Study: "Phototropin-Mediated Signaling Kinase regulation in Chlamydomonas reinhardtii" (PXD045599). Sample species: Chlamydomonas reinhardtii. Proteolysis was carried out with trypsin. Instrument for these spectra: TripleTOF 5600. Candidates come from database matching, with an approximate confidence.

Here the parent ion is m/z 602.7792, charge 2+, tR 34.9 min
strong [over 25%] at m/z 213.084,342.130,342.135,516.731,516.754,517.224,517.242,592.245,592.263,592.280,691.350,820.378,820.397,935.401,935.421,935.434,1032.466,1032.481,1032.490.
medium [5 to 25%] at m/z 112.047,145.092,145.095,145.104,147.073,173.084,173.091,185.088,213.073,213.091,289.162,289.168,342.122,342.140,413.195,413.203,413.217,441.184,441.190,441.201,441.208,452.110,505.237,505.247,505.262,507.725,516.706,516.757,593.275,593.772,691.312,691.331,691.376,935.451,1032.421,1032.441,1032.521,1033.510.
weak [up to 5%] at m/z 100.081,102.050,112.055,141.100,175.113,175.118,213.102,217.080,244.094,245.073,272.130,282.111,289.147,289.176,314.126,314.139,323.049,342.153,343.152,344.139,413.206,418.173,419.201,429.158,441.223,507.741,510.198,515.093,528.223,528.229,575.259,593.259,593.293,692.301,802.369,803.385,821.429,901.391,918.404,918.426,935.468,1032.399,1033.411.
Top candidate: ATPDEVSSENR, 99%
Calculated monoisotopic mass: 1203.5368 Da
Error: +5.9 ppm
Explained intensity: 32%
Cleavages seen: 8 of 10
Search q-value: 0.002
Protein's organism: Chlamydomonas reinhardtii
Cleavage: one end was not made by the enzyme
Order not fixed by the main ion series: A1-T2, S8-E9
Assignments:
145.095	a2
173.091	b2
175.118	y1
272.130	y2-NH3
289.162	y2
342.130	int PDE
505.237	y4
507.725	y9-H2O 2+
516.731	y9 2+
528.229	int PDEVS
592.263	y5
593.772	precursor-H2O 2+
691.331	y6
802.369	y7-H2O
820.378	y7
935.401	y8
1032.466	y9